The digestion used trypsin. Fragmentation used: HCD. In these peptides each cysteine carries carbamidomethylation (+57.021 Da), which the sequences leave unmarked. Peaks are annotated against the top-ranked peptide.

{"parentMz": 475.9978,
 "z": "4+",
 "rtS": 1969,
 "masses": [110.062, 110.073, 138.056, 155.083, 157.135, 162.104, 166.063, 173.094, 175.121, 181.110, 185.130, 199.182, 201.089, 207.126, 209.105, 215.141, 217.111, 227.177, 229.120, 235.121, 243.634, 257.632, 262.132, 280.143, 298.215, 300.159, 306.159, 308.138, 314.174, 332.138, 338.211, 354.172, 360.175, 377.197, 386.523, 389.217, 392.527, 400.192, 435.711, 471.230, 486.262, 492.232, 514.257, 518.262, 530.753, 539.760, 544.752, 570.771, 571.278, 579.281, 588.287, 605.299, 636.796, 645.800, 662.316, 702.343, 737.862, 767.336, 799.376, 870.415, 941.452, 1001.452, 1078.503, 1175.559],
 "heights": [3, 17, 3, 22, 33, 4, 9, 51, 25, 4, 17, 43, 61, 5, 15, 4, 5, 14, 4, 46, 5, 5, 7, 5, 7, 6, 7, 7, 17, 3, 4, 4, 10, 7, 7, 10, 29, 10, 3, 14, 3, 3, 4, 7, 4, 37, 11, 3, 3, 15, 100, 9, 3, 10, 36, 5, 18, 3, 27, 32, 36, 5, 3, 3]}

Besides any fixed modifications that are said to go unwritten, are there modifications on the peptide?
No modifications to list.

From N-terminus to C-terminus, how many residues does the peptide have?
18 amino acid residues.

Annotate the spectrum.
y1 +R at 175.121, y3 +VD at 389.217, y4 +E at 518.262, y5 +S at 605.299, y6 +G at 662.316, y7 +H at 799.376, y7^2+ at 400.192, y8 +A at 870.415, y8^2+ at 435.711, y9 +A at 941.452, y9^2+ at 471.230, y10 +H at 1078.503, y10^2+ at 539.760, y10^3+ at 360.175, y11 +P at 1175.559, y11^2+ at 588.287, y11^3+ at 392.527, y12^2+ +D at 645.800, y13^2+ +I at 702.343, y14^2+ +A at 737.862, b2 +AE at 201.089, b3 +L at 314.174, y10-18^2+ at 530.753, y11-18^2+ at 579.281, y12-18^2+ at 636.796, a2 at 173.094, int(IA-28) at 157.135, int(HA-28) at 181.110, int(IA) at 185.130, int(LI-28) at 199.182, int(PH-28) at 207.126, int(HA) at 209.105, int(LI) at 227.177, int(ID) at 229.120, int(PH) at 235.121, int(HAA) at 280.143, int(LIA) at 298.215, int(AID) at 300.159, int(PHA) at 306.159, int(PHAA) at 377.197, int(PHAAH) at 514.257, int(PHAAHG) at 571.278, Imm-H at 110.073

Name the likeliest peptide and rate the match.
#1 AELIAIDPHAAHGSEVDR 99%

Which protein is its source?
Glutamate-rich protein 6 (ERICH6, Q7L0X2), residues 320 to 337.

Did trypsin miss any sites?
There are none.

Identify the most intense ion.
m/z: 588.287 | Ion: y11^2+ | Description: the last 11 residues (PHAAHGSEVDR), charge 2+

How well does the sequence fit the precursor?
+9.6 ppm, based on a calculated m/z of 475.9932.